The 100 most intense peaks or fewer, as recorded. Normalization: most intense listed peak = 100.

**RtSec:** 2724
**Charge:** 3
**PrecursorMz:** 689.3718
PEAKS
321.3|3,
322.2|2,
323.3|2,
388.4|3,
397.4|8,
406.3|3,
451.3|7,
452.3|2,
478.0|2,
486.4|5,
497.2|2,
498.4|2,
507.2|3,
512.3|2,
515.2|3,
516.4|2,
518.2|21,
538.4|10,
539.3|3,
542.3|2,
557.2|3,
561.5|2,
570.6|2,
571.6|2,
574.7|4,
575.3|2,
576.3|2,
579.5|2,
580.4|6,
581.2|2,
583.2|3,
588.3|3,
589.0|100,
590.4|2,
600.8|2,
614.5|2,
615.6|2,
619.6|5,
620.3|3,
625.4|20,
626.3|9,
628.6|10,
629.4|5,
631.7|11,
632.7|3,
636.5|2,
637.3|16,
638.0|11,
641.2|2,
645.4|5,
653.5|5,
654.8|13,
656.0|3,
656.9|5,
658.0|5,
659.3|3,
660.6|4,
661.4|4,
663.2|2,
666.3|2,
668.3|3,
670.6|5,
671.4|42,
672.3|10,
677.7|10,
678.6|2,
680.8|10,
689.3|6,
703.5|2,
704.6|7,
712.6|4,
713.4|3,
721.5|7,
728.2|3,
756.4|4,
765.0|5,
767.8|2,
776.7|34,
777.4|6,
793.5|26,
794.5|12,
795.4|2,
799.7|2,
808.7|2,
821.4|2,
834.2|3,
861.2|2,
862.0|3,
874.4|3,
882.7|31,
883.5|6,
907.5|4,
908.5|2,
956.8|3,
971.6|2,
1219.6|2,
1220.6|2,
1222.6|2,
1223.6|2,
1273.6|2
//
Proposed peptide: SSQPDPDK(tmtpro)NPASSK(tmtpro)
Confidence in the match: very high
Other possibilities: -
Theoretical neutral mass: 2065.0937 Da
Matched intensity: 52%
Measured neutral mass: 2065.094 Da
Peak annotations:
y1	451.3
y2	538.4
y3	625.4
y5	793.5
y5 2+	397.4
y6	907.5
y7 2+	670.6
y9 2+	776.7
y9 3+	518.2
y10 2+	834.2
y11 2+	882.7
y11 3+	589.0
y12 3+	631.7
b5	515.2
b9	1273.6
b9 2+	637.3
y13-H2O 3+ or y13-NH3 3+	654.8
y1 M+1	452.3
y2 M+1	539.3
y3 M+1	626.3
y5 M+1	794.5
y6 M+1	908.5

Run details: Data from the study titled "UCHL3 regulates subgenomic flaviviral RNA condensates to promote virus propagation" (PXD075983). Source species: Homo sapiens. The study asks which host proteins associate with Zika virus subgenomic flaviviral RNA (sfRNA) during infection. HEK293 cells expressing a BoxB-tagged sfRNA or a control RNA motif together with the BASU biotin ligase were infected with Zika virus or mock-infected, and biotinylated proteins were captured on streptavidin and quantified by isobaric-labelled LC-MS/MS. Biotin-labelled proteins captured on streptavidin magnetic beads, eluted by boiling, digested, TMT labelled, peptides fractionated; LC-MS/MS on Q Exactive Orbitrap. Recorded for this sample: strain: HEK293; material: streptavidin pulldown of cell lysate; extract: biotinylated proteins (BASU proximity labelling, streptavidin enrichment); mixed conditions: ZIKV sfRNA-BoxB or control RNA motif, Zika virus or mock infection. Peptides were produced with trypsin as the protease. Tandem mass spectra were obtained on Q Exactive HF by means of CID fragmentation. MS2 resolution: low (0.5 m/z tolerance).